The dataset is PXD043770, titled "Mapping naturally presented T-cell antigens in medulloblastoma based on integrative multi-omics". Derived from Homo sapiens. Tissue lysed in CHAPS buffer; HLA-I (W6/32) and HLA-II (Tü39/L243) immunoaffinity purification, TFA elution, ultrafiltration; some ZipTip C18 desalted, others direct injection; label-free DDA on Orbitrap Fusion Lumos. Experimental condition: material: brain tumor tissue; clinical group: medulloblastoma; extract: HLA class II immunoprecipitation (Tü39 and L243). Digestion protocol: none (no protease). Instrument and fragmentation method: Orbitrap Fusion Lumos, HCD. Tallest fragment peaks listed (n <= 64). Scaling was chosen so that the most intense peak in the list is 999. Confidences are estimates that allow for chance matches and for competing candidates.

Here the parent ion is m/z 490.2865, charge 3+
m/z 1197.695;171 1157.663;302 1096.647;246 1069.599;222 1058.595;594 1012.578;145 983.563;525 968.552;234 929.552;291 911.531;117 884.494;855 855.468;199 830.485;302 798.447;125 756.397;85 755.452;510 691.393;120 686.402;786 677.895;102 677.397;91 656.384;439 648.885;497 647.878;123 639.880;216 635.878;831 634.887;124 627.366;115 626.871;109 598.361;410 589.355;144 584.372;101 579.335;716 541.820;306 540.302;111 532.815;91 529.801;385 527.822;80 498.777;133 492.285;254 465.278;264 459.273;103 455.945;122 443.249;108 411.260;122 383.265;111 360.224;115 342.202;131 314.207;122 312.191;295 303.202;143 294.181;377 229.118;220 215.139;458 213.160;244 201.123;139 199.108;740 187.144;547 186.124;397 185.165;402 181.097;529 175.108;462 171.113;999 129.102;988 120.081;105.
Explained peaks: a2 = 171.113, y2 = 175.108, b2-H2O = 181.097, int(LV-CO) = 185.165, int(GK) = 186.124, int(TL-CO) = 187.144, b2 = 199.108, int(VE-CO) = 201.123, int(LV) = 213.160, int(TL) = 215.139, int(VE) = 229.118, y6^2+ = 294.181, y3 = 303.202, b3 = 312.191, int(TLV) = 314.207, int(LVE) = 342.202, y4 = 360.224, a4 = 383.265, b4 = 411.260, int(TLVE) = 443.249, y9^2+ = 465.278, b9^2+ = 498.777, y10^2+ = 529.801, b5 = 540.302, y11^2+ = 579.335, y12-H2O^2+ = 626.871, y12-NH3^2+ = 627.366, y12^2+ = 635.878, b12^2+ = 647.878, y13-H2O^2+ = 677.397, y13-H2O^2+ isotope = 677.895, y13^2+ = 686.402, y8 = 830.485, y9 = 929.552, y10 = 1058.595, y11 = 1157.663
Candidate: PTLVEVSRNLGKVG (99%)
Formula: C64H113N19O20
Error: -2.2 ppm
Share of listed intensity explained: 61%
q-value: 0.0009
Species: Homo sapiens
Precursor neutral mass: 1467.838 Da
Order not shown by the fragments: S7-R8, V13-G14